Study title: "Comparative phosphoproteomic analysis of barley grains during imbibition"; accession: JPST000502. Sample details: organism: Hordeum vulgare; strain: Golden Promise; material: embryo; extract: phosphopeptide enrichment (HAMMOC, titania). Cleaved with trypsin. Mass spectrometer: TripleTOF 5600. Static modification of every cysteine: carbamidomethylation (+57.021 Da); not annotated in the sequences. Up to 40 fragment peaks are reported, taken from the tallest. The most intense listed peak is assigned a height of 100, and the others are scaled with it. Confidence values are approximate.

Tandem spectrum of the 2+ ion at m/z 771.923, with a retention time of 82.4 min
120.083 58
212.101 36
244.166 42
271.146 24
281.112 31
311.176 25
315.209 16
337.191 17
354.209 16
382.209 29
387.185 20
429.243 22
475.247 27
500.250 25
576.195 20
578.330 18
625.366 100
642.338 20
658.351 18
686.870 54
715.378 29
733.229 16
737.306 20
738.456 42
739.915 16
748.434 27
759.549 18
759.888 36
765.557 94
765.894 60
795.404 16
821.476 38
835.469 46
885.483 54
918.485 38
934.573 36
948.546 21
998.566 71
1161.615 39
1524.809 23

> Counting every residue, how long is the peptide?
14 residues.

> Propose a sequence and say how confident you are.
1) LGPNYLM(ox)LPVNAPK: high, 99%

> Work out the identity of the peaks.
y6 at 625.37, y9 at 998.57, y8 at 885.48, y12++ at 686.87, y7 at 738.46, y2 at 244.17, y10 at 1161.62, b8 at 918.49, y9-CH4SO at 934.57, int. PN at 212.10, y13++ at 715.38, b4 at 382.21, y4 at 429.24, b6 at 658.35, y3 at 315.21

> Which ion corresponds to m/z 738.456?
m/z 738.456 represents y7, namely the last 7 residues (LPVNAPK), charge 1+.

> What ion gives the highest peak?
m/z 625.366 corresponds to y6, i.e. the last 6 residues (PVNAPK), charge 1+.

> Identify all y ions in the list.
y2, y3, y4, y6, y7, y8, y9, y10, y12 and y13.